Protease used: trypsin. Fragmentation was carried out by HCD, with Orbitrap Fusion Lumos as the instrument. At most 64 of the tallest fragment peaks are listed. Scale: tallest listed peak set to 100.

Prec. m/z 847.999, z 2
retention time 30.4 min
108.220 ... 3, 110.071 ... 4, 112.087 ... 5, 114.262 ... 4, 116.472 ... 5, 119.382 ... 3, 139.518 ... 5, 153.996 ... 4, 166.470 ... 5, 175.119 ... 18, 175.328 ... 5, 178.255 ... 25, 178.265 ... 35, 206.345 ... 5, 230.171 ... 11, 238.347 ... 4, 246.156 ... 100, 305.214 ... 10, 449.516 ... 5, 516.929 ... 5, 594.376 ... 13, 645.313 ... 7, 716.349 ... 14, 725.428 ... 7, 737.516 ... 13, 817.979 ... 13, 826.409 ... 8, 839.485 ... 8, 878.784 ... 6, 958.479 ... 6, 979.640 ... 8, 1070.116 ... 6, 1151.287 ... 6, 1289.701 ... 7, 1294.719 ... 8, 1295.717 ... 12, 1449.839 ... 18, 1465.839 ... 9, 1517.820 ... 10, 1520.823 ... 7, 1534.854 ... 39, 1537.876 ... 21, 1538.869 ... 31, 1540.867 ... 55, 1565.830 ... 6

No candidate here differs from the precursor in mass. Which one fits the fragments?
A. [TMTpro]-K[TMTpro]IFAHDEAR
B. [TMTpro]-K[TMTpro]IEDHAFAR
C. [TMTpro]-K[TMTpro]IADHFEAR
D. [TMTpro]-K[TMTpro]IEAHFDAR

It's D: [TMTpro]-K[TMTpro]IEAHFDAR.

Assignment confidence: firm
Annotated peaks: 110.071: immonium H | 112.087: immonium R-NH3 | 175.119: y1+ | 246.156: y2+ | 305.214: intact tag | 594.376: b5++ | 645.313: y5+ | 716.349: y6+ | 725.428: b7++ | 737.516: b1+ | 839.485: p-NH3++ | 958.479: y8+ | 979.640: b3+ | 1449.839: b7+